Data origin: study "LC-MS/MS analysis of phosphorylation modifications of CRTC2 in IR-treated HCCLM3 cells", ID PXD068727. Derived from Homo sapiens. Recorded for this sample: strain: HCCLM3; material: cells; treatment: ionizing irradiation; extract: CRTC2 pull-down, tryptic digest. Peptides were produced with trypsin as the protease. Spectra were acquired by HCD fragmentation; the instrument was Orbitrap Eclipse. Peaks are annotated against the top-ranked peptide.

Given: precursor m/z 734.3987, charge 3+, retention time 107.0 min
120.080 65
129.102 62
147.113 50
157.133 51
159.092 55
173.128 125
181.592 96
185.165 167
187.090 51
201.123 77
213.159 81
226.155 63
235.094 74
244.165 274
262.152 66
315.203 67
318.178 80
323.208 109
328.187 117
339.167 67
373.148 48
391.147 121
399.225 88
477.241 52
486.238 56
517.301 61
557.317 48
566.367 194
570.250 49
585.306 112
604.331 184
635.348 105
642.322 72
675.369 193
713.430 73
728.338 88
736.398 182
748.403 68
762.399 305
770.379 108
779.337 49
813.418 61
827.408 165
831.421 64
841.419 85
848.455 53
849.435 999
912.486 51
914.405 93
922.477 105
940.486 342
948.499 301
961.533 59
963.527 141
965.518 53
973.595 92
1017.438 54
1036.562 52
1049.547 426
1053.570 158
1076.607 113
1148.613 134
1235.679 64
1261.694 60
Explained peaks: y1 +K 147.11; y6 675.37; y7 +S 762.40; b8++ 486.24; b10++ +VV 585.31; y1-H2O 129.10; y10-NH3++ 557.32
Interpretation: LKDLEEENVVLRSEASQLK picked at isotope +1
Assignment confidence: less likely, 30%
Precursor neutral mass: 2200.174 Da (M+1 peak)